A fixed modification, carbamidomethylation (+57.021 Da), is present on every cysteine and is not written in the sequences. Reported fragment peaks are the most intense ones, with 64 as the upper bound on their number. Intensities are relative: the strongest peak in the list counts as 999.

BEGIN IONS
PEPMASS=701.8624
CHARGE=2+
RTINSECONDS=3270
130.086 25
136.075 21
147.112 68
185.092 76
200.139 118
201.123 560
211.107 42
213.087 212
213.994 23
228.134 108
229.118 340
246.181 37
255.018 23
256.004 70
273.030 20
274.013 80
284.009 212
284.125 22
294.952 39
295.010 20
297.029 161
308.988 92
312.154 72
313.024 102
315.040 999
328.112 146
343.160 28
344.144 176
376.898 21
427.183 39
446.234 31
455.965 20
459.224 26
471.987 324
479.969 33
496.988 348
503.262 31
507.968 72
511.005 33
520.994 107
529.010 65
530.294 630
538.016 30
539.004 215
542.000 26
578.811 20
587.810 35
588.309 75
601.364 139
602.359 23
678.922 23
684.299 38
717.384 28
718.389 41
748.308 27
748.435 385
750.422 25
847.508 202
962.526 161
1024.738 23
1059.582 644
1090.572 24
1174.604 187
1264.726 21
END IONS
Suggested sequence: N[+0.9840]LDPDVFNQIVK (confidence 99%)
Modified residues: deamidation on N1
Chemical formula: C63H99N15O21
Intensity explained: 53%
Source protein: RNA polymerase II-associated protein 3 (RPAP3, Q9H6T3)
Location: 585-596
Taxon: Homo sapiens
Precursor neutral mass: 1401.710 Da
Explained peaks:
1059.582	y9
530.294	y9^2+
201.123	a2
748.435	y6
229.118	b2
213.087	internal DP
847.508	y7
1174.604	y10
344.144	b3
962.526	y8
328.112	internal DPD
601.364	y5
185.092	internal DP-CO
312.154	internal PDV
147.112	y1
211.107	b2-H2O
427.183	internal DPDV
246.181	y2
587.810	y10^2+
503.262	internal FNQI
459.224	internal PDVF
130.086	y1-NH3

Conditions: organism=Homo sapiens. For digestion, trypsin was used. Fragmentation method: HCD.